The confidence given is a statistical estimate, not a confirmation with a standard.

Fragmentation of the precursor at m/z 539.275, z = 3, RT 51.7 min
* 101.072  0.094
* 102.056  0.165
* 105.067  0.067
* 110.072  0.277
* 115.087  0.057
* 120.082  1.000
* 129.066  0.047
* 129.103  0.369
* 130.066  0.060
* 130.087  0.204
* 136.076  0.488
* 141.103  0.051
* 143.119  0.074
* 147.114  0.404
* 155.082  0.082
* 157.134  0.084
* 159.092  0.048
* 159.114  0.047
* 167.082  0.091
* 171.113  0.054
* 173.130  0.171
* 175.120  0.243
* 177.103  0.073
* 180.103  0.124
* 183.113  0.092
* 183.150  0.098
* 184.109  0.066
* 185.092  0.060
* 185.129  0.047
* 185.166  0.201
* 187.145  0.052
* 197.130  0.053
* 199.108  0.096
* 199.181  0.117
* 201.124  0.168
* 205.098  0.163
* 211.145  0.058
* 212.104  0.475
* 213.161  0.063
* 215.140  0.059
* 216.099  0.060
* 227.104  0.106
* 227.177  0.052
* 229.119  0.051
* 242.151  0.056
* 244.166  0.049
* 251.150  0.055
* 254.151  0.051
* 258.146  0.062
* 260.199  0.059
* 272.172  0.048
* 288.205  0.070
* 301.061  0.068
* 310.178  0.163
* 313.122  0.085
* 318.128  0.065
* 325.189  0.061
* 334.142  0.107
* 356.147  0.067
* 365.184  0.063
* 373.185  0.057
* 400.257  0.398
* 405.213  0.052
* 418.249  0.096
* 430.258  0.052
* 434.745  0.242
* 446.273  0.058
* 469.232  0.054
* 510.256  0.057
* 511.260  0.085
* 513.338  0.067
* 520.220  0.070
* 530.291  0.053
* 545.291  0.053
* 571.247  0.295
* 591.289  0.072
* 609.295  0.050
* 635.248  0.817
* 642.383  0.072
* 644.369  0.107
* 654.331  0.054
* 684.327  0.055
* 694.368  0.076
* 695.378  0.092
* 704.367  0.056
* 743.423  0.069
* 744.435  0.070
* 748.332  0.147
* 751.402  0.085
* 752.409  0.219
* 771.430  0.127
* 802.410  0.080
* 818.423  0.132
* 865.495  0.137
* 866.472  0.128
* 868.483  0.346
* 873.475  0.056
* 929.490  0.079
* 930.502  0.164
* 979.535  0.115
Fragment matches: 635.248 [b5], 147.114 [y1], 400.257 [y4], 129.103 [y1-H2O], 868.483 [y8], 571.247 [b5-CH4SO], 434.745 [y8 2+], 130.087 [y1-NH3], 102.056 [imm(E)], 748.332 [b6], 771.430 [y7], 642.383 [y6], 520.220 [b4], 513.338 [y5], 356.147 [internal PEE], 318.128 [b5 2+], 373.185 [b3], 469.232 [internal LPEE], 254.151 [internal PGV]
Likeliest peptide: RDTM(ox)DLPEELPGVK (secure)
Matched intensity: 32%; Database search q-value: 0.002; Source protein: Methylmalonyl-CoA mutase, mitochondrial (MMUT, P22033); Residues: 76-89; Protein's organism: Homo sapiens; Observed mass: 1614.803 Da

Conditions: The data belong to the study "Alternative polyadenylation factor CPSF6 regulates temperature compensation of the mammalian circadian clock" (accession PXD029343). Sample organism: Homo sapiens. The sample: strain: U-2 OS; material: cells. Protein cleavage by trypsin. Instrument: Q Exactive HF, HCD.